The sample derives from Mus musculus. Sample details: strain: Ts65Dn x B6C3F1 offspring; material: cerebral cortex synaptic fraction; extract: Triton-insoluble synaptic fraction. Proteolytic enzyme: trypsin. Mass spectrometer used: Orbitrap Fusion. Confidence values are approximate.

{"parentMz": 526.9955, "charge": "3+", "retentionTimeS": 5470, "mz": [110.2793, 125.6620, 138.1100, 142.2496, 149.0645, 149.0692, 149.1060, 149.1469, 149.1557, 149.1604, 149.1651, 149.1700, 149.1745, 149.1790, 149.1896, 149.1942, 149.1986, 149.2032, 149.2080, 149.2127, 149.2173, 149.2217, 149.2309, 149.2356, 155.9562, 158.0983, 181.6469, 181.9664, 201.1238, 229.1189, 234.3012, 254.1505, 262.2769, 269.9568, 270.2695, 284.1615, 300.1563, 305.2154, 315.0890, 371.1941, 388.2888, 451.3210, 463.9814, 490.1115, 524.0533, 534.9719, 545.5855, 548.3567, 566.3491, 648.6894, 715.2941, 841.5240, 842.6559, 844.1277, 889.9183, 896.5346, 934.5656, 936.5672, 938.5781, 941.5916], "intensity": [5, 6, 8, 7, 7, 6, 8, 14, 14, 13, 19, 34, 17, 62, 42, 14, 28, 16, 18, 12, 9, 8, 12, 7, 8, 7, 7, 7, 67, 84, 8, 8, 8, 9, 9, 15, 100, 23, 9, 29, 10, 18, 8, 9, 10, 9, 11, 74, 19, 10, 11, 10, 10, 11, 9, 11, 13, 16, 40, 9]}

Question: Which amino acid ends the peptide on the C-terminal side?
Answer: It is lysine (K).

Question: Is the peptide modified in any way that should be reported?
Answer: Yes, the peptide is modified: a TMTpro tag on K7 and a TMTpro tag on K9.

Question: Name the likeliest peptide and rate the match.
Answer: DLAAIPK(tmtpro)DK(tmtpro)
ID confidence: secure

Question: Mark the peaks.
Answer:
451.3210	y1
566.3491	y2
548.3567	y4++
229.1189	b2
300.1563	b3
371.1941	b4
201.1238	a2
305.2154	intact tag

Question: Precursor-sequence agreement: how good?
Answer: The calculated m/z equals 526.9952; accordingly, the error equals +0.6 ppm.

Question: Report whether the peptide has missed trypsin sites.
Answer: No cut occurred after K7, so the count is 1.

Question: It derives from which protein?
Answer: Dematin (Dmtn, Q9WV69), residues 43 to 51.